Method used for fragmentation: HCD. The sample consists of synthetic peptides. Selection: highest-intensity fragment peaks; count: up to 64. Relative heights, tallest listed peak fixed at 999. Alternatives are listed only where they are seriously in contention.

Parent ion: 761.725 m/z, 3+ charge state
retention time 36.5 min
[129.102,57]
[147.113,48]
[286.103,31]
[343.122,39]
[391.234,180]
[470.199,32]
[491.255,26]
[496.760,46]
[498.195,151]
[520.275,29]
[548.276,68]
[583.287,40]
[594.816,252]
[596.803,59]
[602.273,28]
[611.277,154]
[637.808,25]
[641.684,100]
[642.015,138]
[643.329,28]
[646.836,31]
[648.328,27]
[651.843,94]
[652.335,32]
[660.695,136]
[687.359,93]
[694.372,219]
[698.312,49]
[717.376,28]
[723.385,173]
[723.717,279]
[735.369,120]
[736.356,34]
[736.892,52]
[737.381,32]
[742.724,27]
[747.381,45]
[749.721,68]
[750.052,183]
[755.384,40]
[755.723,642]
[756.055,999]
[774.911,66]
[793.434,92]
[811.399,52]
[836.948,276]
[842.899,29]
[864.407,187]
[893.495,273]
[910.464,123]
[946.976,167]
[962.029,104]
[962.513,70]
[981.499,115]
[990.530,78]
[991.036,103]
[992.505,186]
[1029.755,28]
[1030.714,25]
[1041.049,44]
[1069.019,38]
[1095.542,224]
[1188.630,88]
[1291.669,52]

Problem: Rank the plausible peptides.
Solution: DSTGHLSLVANPVKESQEPFK
Chance of being right: 99%
Could also be: -

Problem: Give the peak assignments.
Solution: 129.10 y1-H2O, 147.11 y1, 286.10 b3-H2O, 343.12 b4-H2O, 391.23 y3, 470.20 a5, 491.26 b10 2+, 496.76 y8 2+, 498.20 b5, 520.28 y4, 548.28 b11 2+, 583.29 a6, 594.82 y10 2+, 596.80 b12 2+, 611.28 b6, 643.33 y11-NH3 2+, 648.33 y5, 651.84 y11 2+, 660.70 y18 3+, 687.36 y12 2+, 694.37 y19 3+, 698.31 b7, 723.39 y20 3+, 723.72 y20 3+ isotope, 735.37 y6, 736.89 y13 2+, 755.72 parent-H2O 3+, 756.06 parent-NH3 3+, 774.91 b15 2+, 793.43 y14 2+, 811.40 b8, 836.95 y15 2+, 864.41 y7, 893.50 y16 2+, 910.46 b9, 946.98 b18 2+, 962.03 y17 2+, 981.50 b10, 990.53 y18 2+, 991.04 y18 2+ isotope, 992.51 y8, 1041.05 y19 2+, 1069.02 b20 2+, 1095.54 b11, 1188.63 y10, 1291.67 b13